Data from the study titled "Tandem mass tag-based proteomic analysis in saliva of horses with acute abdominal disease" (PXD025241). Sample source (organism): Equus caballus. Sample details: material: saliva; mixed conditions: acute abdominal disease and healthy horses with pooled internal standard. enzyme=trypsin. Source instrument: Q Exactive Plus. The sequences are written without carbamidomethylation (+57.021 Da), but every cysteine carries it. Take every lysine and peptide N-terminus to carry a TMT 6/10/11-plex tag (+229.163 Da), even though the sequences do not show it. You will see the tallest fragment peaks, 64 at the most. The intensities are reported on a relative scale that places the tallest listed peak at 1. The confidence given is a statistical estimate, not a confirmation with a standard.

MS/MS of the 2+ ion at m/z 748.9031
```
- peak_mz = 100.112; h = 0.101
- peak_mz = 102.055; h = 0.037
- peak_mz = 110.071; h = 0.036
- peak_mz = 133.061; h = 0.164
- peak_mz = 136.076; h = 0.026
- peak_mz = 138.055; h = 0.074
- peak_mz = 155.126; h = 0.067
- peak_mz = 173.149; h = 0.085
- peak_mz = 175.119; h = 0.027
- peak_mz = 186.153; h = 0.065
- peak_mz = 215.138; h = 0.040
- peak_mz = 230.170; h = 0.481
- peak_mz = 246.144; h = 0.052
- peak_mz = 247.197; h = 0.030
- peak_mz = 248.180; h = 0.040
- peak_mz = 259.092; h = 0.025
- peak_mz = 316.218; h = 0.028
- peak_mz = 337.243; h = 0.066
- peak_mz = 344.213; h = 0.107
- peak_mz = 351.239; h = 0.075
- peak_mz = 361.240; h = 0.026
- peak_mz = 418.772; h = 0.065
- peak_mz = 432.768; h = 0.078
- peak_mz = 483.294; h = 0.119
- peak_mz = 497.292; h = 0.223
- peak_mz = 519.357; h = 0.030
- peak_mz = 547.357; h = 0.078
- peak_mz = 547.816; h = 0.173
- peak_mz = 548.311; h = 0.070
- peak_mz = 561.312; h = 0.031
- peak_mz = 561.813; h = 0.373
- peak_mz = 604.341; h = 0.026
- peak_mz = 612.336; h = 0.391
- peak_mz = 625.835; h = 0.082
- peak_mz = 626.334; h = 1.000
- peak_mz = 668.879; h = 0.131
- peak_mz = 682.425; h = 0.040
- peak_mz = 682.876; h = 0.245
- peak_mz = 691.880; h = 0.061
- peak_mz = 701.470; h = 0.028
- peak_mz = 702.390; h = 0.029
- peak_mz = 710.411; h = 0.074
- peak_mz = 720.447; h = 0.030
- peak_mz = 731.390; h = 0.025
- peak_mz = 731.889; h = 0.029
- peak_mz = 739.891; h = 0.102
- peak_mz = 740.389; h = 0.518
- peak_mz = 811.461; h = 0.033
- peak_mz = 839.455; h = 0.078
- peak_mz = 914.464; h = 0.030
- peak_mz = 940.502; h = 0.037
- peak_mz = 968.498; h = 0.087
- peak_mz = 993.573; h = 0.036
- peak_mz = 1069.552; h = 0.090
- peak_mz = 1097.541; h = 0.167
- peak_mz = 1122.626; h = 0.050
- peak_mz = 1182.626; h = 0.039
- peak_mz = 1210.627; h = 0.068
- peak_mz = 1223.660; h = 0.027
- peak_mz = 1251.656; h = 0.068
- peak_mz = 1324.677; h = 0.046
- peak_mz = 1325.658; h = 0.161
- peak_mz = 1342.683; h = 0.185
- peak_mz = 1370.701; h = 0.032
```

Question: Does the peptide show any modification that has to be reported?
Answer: None to report.

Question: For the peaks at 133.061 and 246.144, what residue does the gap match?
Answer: A difference of 113.083 is observed; it matches leucine or isoleucine (L/I), residue mass 113.084.

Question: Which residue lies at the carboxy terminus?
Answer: Asparagine, symbol N.

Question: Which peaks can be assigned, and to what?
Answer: 133.06 (y1), 246.14 (y2), 344.21 (b1), 701.47 (b2), 993.57 (b4), 497.29 (b4 2+), 1122.63 (b5), 561.81 (b5 2+), 1251.66 (b6), 626.33 (b6 2+), 682.88 (b7 2+), 316.22 (a1), 1223.66 (a6), 739.89 (p-H2O 2+), 740.39 (p-NH3 2+), 259.09 (EE internal), 102.06 (imm. E), 136.08 (imm. Y), 230.17 (whole tag)

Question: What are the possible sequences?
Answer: NKYEEEIN
Reliability: 98%

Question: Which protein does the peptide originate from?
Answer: Keratin 82 (KRT82, F7CJ64), residues 229 to 236 (not unique: other genes encoding it, 3).

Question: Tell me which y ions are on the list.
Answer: y1 and y2.

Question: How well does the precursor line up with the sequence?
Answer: Compared with the calculated m/z (748.9035), the error amounts to -0.5 ppm.